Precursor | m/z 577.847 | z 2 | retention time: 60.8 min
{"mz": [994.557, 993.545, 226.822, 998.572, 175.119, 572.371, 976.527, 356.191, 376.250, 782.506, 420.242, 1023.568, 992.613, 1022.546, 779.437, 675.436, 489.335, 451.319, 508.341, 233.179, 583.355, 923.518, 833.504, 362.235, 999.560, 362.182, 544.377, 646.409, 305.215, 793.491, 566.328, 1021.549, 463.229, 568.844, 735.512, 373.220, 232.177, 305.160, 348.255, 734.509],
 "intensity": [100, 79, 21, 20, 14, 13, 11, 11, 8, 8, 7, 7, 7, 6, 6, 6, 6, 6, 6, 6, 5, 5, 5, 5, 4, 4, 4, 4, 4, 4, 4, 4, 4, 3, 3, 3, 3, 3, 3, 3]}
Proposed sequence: [TMTpro]-AISVTGFR - probable, 90%
Molecular formula: C46[13C]7H88N12[15N]2O14
Calculated mass: 1153.6780 Da
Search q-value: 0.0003
Order not shown by the fragments: S3-V4, T5-G6
Ion assignments:
175.119 y1+
305.160 y2-NH3+
305.215 intact tag
348.255 a1+
362.182 y3-NH3+
376.250 b1+
463.229 y4-NH3+
489.335 b2+
568.844 precursor-H2O++
675.436 b4+
779.437 y7+
833.504 b6+
Probably mixed in: [TMTpro]-GPIPLPTR [z=2] - y3+ 373.220, b3+ 572.371, y5+ 583.355, b5+ 782.506, y7+ 793.491

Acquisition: Proteins were proteolysed with trypsin. Spectrometer: Orbitrap Fusion Lumos.